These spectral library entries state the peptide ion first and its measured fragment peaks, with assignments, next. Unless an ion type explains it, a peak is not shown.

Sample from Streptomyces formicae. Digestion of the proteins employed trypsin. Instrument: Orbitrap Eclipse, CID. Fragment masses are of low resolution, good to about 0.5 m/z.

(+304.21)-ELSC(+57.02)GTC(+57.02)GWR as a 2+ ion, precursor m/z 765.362
434.28[62] b1
547.25[26] b2
561.35[13] y4-NH3
634.39[25] b3
736.31[16] y6
756.39[48] parent-H2O^2
896.34[18] y7
952.54[26] b6
983.36[45] y8
1096.46[100] y9
1097.52[17] y9 M+1
1112.53[21] b7
1169.51[29] b8
1355.65[33] b9
Probability correct: 99%

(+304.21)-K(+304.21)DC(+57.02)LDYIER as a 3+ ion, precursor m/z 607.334
369.25[7] b1^2
426.79[55] b2^2
506.75[8] b3^2
580.38[79] y4
581.28[26] y4 M+1
620.82[100] b5^2
702.39[19] b6^2
758.84[17] b7^2
823.47[51] b8^2
824.75[7] a2
968.46[29] y7
969.44[13] y7 M+1
1083.52[10] y8
1084.55[6] y8 M+1
Probability correct: 99%

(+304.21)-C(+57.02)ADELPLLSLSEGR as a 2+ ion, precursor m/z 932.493
465.31[18] b1
536.21[10] b2
648.37[26] y6
651.33[64] b3
752.45[8] a4
761.43[16] y7
780.39[46] b4
893.46[86] b5
923.40[11] parent-H2O^2
971.58[70] y9
1084.64[36] y10
1103.65[16] b7
1195.65[10] y11-H2O
1213.67[100] y11
1214.77[17] y11 M+1
1216.76[25] b8
1328.77[22] y12
1398.84[9] b10-H2O
1399.78[37] y13
1632.86[11] b12
1689.87[9] b13
Probability correct: 99%

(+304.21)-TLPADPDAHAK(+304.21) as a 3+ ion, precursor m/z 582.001
330.20[9] y3^2
365.75[15] y4^2
451.34[18] y1
462.84[8] y6-H2O^2
471.80[100] y6^2
519.34[6] b2
522.42[20] y2
523.29[7] y2 M+1
529.33[7] y7^2
556.06[25] y8-H2O^2
576.27[5] parent-H2O^3
611.88[5] b9^2
647.37[6] b10^2
687.43[5] b4
802.50[63] b5
1014.57[6] b7
Probability correct: 99%